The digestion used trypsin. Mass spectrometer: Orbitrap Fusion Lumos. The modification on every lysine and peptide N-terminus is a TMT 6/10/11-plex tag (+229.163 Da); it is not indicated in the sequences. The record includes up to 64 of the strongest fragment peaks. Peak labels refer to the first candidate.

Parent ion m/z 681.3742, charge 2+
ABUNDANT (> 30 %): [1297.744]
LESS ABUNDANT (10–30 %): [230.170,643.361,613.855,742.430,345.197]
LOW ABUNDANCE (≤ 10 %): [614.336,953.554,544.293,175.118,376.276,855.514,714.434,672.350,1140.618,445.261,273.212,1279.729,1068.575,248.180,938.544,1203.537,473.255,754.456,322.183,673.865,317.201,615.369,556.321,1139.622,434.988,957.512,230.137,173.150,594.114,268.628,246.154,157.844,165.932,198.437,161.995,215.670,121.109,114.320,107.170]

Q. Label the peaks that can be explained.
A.
mz,ion
175.118,y1 +R
246.154,y2 +A
345.197,b1 +D
473.255,b2 +Q
544.293,b3 +A
643.361,b4 +V
742.430,b5 +V
855.514,b6 +L
556.321,y5-CH4SO
754.456,y7-CH4SO
953.554,y9-CH4SO
938.544,b7-CH4SO
317.201,a1
445.261,a2
615.369,a4
714.434,a5
230.170,cleaved tag

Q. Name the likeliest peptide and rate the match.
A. DQAVVLM[+15.9949]NAR
Confidence in the match: firm, 99%

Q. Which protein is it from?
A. Utrophin (Q5JCF5), residues 1708 to 1717; number of other genes with the same peptide: 1.

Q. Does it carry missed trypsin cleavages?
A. None.